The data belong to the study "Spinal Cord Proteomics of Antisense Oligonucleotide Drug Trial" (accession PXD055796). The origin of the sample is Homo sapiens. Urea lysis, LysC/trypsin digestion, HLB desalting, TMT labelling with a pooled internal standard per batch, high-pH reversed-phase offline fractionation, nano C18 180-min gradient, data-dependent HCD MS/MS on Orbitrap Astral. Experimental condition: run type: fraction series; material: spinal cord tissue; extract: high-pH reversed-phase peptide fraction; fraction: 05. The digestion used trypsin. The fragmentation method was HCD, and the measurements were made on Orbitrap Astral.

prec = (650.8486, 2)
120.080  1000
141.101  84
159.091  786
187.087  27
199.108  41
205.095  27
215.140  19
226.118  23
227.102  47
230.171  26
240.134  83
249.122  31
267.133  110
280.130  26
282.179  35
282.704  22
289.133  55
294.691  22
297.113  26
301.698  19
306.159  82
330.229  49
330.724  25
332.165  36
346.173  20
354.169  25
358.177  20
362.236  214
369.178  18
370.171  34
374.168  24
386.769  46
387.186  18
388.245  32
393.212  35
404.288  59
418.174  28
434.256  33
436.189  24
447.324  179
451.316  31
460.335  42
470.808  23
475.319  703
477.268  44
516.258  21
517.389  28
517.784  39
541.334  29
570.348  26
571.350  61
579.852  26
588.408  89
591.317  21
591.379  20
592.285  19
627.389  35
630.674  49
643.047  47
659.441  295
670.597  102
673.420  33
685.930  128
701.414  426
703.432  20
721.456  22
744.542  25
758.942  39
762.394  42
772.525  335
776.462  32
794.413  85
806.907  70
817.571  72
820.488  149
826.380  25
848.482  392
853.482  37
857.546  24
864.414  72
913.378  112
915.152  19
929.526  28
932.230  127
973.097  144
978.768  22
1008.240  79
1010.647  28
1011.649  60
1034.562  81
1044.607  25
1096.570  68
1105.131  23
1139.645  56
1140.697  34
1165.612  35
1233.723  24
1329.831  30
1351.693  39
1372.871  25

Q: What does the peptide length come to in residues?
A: Peptide length = 8 residues.

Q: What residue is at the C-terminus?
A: It is threonine (T).

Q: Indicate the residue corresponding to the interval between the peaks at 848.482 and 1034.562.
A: A gap of 186.080 fits tryptophan (W), residue mass 186.079.

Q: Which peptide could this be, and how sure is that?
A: [+304.2071]-GIPEFWFT
Conf.: 90%
Alternative assignments: -

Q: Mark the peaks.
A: 120.080 is imm F; 159.091 is imm W; 199.108 is int(PE-CO); 227.102 is int(PE); 249.122 is y2-H2O; 267.133 is y2; 362.236 is b1; 374.168 is int(PEF); 447.324 is a2; 475.319 is b2; 673.420 is a4; 701.414 is b4; 820.488 is a5; 826.380 is y6; 848.482 is b5; 1034.562 is b6